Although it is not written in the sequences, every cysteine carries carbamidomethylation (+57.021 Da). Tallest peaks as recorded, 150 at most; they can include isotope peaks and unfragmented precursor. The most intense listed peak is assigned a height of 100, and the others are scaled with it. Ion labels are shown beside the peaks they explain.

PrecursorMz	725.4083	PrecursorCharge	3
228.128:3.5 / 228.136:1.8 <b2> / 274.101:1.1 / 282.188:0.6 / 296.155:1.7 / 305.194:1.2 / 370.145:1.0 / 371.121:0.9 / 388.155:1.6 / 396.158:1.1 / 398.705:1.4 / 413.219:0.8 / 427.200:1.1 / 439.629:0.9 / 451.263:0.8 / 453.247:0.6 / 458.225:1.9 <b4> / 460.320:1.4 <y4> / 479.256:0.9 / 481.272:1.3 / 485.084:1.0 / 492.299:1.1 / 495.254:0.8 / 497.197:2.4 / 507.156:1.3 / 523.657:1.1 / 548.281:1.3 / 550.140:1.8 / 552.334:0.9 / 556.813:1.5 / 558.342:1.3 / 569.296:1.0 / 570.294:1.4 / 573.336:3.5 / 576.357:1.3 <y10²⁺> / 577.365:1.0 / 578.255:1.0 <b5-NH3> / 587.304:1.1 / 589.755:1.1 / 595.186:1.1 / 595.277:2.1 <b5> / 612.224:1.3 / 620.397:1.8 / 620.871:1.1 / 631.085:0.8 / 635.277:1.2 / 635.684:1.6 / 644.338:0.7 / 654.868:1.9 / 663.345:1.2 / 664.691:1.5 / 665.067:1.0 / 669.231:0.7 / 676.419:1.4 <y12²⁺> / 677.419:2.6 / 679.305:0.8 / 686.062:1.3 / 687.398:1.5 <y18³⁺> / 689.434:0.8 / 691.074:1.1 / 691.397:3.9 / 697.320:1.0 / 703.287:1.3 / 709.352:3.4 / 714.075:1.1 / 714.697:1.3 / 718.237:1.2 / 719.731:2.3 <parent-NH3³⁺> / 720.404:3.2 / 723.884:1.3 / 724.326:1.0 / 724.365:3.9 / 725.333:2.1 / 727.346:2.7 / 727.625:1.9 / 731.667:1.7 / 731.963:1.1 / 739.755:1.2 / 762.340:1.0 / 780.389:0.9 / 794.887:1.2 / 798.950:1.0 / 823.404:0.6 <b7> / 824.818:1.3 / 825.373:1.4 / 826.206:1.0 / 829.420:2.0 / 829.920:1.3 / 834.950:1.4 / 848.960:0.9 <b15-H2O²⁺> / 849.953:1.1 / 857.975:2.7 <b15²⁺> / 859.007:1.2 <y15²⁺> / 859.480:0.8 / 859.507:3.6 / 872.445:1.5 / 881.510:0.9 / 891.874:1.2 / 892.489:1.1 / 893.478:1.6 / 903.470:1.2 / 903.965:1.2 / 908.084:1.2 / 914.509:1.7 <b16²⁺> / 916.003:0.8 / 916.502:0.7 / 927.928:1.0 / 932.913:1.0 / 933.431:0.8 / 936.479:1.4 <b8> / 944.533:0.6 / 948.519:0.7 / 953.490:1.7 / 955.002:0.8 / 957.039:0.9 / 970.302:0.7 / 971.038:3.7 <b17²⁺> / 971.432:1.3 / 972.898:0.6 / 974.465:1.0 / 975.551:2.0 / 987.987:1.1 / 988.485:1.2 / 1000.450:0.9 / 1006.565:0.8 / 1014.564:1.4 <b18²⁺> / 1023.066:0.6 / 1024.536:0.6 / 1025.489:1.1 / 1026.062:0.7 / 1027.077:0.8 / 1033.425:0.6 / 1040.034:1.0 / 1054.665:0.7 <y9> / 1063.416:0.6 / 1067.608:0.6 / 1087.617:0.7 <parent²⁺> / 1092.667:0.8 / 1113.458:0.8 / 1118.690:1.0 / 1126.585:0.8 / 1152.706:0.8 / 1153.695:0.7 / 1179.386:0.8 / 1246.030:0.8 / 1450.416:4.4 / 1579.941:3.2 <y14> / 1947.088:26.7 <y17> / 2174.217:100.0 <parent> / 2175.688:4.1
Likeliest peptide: NITEHEVISPPLRVELLSK
Est. probability: 99%
Modified residues: none | Elemental formula: C97H164N26O30 | Intensity explained: 49% | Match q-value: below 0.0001 | Precursor neutral mass: 2173.203 Da | Order taken from the database: T3-E4, E6-V7, P11-E15

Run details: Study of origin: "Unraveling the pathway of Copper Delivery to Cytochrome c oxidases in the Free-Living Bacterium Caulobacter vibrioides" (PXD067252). The sample comes from Caulobacter vibrioides NA1000. Sample conditions: strain: NA1000; material: whole cells. Digest: trypsin. Analysis was carried out on timsTOF Pro.